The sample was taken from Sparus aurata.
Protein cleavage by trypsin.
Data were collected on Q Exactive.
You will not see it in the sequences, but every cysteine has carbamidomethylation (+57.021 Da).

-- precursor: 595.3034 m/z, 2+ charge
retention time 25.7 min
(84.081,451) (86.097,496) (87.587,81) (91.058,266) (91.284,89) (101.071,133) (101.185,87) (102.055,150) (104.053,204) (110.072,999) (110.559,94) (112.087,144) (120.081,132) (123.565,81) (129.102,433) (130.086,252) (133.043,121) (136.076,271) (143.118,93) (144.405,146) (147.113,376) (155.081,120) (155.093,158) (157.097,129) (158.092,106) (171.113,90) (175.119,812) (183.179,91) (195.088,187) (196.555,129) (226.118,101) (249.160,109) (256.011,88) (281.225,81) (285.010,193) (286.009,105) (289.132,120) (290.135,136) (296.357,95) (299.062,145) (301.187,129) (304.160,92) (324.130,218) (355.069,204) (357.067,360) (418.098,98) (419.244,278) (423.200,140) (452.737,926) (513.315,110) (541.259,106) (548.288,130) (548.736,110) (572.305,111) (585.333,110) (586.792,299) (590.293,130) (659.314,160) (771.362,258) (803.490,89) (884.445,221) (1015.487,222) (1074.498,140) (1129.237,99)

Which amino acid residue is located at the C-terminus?
Arginine (R)

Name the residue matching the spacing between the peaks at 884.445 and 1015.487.
With a residue mass of 131.040, methionine (M) matches the gap of 131.042.

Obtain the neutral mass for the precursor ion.
1188.592 Da, found by subtracting 1.00728 from the m/z and multiplying the difference by 2.

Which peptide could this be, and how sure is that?
VGEAREELMR
Match probability: 0.98

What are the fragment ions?
86.10 → L/I immonium
102.06 → E immonium
104.05 → M immonium
112.09 → R-NH3 immonium
129.10 → a2
157.10 → b2
158.09 → y1-NH3
175.12 → y1
289.13 → y2-NH3
419.24 → y3
452.74 → y7²⁺
548.29 → y4
586.79 → precursor-NH3²⁺
659.31 → y5-H2O
771.36 → b7
884.45 → b8
1015.49 → b9

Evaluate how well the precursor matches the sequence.
Since the calculated m/z is 595.3033, the error works out to +0.1 ppm.

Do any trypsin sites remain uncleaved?
The count is 1, after R5.

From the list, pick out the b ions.
b2, b7, b8 and b9.

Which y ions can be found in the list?
y1, y3, y4 and y7.